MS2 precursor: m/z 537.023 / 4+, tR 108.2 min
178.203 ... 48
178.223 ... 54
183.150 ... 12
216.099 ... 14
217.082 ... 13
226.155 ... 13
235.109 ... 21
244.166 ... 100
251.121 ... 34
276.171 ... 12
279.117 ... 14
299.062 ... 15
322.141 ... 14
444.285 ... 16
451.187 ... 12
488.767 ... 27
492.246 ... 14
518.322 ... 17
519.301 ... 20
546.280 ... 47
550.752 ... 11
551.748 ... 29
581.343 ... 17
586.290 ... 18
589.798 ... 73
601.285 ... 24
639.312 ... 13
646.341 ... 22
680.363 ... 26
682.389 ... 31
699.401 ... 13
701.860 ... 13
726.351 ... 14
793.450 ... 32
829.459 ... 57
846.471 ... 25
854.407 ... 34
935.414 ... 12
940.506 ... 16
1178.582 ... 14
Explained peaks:
244.17 y2
444.29 y4
581.34 y5
682.39 y6
829.46 y7
488.77 y8 2+
546.28 y9 2+
1178.58 y10
589.80 y10 2+
646.34 y11 2+
276.17 b2
492.25 b4
639.31 b5
726.35 b6
854.41 b7
226.16 y2-H2O
701.86 y12-NH3 2+
216.10 int(SQ)
217.08 int(SE)
235.11 int(FS)
451.19 int(SEFS)
Candidates:
1. FKSEFSQLSN[Deamidated]FFTHSLPK (prob. 0.99)
Mods: deamidation on N10
Molecular formula: C101H145N23O29
Theoretical neutral mass: 2144.0579 Da
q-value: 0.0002
Organism: Macaca mulatta
Measured neutral mass: 2144.063 Da

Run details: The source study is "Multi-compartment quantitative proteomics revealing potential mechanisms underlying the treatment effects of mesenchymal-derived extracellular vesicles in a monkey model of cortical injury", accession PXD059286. The sample was prepared from Macaca mulatta. Protease: trypsin. These are HCD spectra acquired on Orbitrap Fusion Lumos.